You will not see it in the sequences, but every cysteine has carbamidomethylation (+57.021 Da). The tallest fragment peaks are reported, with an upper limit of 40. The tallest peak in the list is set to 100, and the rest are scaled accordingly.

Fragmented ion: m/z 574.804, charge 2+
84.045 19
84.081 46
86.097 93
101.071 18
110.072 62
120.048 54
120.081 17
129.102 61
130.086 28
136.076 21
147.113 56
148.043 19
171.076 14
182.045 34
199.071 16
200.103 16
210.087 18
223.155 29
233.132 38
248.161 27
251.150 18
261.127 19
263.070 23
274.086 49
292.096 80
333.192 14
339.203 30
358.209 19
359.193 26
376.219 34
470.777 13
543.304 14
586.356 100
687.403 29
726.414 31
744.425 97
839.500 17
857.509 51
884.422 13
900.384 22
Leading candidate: GSM(ox)IGTPIQTK
Match confidence: very high, 99%
Calculated monoisotopic mass: 1147.5907 Da
Share of listed intensity explained: 71%
Cleavages seen: 7 of 10
Taxon: Thermoclostridium stercorarium
Precursor neutral mass: 1147.593 Da
Termini: one end was not made by the enzyme
Residues whose order the peaks leave open: G1-M3, P7-I8
Ion assignments: 147.113 (y1); 248.161 (y2); 376.219 (y3); 586.356 (y5); 687.403 (y6); 744.425 (y7); 857.509 (y8); 292.096 (b3); 129.102 (y1-H2O); 130.086 (y1-NH3); 358.209 (y3-H2O); 359.193 (y3-NH3); 726.414 (y7-H2O); 839.500 (y8-H2O); 274.086 (b3-H2O); 884.422 (b9-NH3); 233.132 (M(ox)I-CO internal); 261.127 (M(ox)I internal); 339.203 (PIQ internal); 84.045 (immonium Q-NH3); 84.081 (immonium K-NH3); 86.097 (immonium L/I); 101.071 (immonium Q)

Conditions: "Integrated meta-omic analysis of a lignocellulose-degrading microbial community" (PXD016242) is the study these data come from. enzyme=trypsin. Acquisition: HCD on Q Exactive.